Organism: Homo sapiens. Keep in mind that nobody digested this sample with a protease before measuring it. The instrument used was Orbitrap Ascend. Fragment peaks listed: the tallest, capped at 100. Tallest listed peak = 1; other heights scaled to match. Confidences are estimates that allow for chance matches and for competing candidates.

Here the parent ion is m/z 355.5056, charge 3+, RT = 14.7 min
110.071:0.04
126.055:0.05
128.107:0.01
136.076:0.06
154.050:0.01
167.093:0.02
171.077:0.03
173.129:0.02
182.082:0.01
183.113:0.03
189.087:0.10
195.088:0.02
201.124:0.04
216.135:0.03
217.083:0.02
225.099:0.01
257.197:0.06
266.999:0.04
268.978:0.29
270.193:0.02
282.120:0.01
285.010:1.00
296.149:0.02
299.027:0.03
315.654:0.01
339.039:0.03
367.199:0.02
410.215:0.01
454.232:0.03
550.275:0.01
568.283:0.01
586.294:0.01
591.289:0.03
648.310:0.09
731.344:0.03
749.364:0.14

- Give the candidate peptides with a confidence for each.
  SEVTGHSKGY (confident)

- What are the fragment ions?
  {"110.071": "imm(H)", "136.076": "imm(Y)", "182.082": "y(1)", "189.087": "a(2)", "217.083": "b(2)", "282.120": "GHS internal", "296.149": "y(5)^2", "315.654": "y(6)-18^2", "367.199": "y(3)", "410.215": "GHSK internal", "454.232": "y(4)", "591.289": "y(5)", "648.310": "y(6)", "731.344": "y(7)-18", "749.364": "y(7)"}

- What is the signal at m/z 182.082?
  m/z 182.082: y(1), the last residue (Y), charge 1+.

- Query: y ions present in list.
  y1, y3, y4, y5, y6 and y7.

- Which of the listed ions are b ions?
  b2.